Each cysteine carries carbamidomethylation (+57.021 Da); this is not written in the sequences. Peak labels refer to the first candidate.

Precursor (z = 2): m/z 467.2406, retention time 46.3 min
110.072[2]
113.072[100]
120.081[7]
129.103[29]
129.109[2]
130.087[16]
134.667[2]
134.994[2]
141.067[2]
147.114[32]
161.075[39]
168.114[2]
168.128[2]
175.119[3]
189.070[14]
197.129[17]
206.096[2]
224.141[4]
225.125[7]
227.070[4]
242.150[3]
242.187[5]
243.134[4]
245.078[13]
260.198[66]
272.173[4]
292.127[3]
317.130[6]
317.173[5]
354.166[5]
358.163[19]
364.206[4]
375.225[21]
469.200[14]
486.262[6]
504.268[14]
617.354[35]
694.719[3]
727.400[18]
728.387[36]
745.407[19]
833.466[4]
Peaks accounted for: 129.103 (y1-H2O), 130.087 (y1-NH3), 147.114 (y1), 161.075 (a2), 189.070 (b2), 225.125 (internal LE-H2O), 242.150 (internal QL), 242.187 (y2-H2O), 243.134 (internal LE), 245.078 (internal ED), 260.198 (y2), 317.130 (b3), 358.163 (internal LED), 364.206 (y6-H2O++), 375.225 (y3), 486.262 (y4-H2O), 504.268 (y4), 617.354 (y5), 727.400 (y6-H2O), 728.387 (y6-NH3), 745.407 (y6)
Proposed peptide: GMQLEDLK (prob. 99%)
Mods: none
Chemical formula: C39H68N10O14S
Organism: Homo sapiens
Order taken from the database: G1-M2

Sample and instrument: The sample material stems from Homo sapiens. Digest: trypsin. Fragmentation was carried out by HCD.